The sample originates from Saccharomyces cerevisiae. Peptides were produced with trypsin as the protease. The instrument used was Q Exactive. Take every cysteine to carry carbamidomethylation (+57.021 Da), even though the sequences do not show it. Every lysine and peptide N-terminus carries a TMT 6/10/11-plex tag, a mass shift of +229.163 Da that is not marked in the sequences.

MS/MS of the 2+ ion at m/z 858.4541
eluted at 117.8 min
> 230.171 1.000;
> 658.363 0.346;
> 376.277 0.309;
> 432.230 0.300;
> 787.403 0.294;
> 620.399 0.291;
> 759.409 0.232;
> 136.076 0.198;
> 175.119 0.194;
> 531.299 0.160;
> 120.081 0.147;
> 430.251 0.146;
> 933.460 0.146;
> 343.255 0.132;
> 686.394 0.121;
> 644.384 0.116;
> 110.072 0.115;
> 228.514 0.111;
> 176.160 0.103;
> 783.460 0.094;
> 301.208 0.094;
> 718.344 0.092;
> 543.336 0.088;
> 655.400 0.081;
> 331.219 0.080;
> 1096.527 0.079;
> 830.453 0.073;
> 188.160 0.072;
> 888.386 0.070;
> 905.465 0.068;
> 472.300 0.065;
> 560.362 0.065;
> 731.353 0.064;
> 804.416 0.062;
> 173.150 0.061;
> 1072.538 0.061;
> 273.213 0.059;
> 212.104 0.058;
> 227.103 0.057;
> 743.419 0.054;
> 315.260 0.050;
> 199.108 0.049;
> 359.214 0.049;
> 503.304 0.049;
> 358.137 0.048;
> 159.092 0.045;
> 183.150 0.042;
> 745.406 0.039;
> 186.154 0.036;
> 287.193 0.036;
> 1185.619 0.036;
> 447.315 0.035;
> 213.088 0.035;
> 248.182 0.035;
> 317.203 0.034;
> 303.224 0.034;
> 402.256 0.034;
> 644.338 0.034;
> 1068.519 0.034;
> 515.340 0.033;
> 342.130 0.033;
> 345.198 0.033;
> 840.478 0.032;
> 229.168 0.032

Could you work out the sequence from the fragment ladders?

The precursor m/z of 858.4541 at charge 2+ translates to a neutral mass of 1714.894 Da.

Reading the y ions from the C-terminus, with water plus a proton (19.018) as the start:
y1 376.277: +357.259 = K(+229.16)
y3 620.399: +244.122 = perhaps F + P, or L/I + M (order unknown)
y4 783.460: +163.061 = Y
y6 1072.538: +289.078 = perhaps C(+57.02) + E (order unknown)
y7 1185.619: +113.081 = L/I
The whole peptide (MH+) lies 530.28 above the last y ion, matching perhaps D + W, after taking off the terminal +229.16 (order unknown)

b series, read from the N-terminus, beginning at a proton (1.007):
b1 317.203: +316.196 = S with the terminal +229.16
b2 432.230: +115.027 = D
b3 531.299: +99.069 = V
b4 644.384: +113.085 = L/I
b5 804.416: +160.032 = C(+57.02)
b6 933.460: +129.044 = E
b7 1096.527: +163.067 = Y
Whole peptide (MH+, less water) minus the last b ion: 601.36 = a stretch of undetermined residues

From these steps alone: SDVLCEY[gap 244.122]K. L = Leu or Ile.

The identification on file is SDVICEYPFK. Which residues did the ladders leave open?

Gap 244.122 -> PF (244.121)
The peptide's calculated mass is 1714.901 Da.

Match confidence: 99%
Ions assigned:
  376.277 y1
  620.399 y3
  783.460 y4
  1072.538 y6
  1185.619 y7
  317.203 b1
  432.230 b2
  531.299 b3
  644.384 b4
  804.416 b5
  933.460 b6
  1096.527 b7
  503.304 a3
  905.465 a6
  1068.519 a7
  120.081 imm. F
  136.076 imm. Y
  230.171 whole tag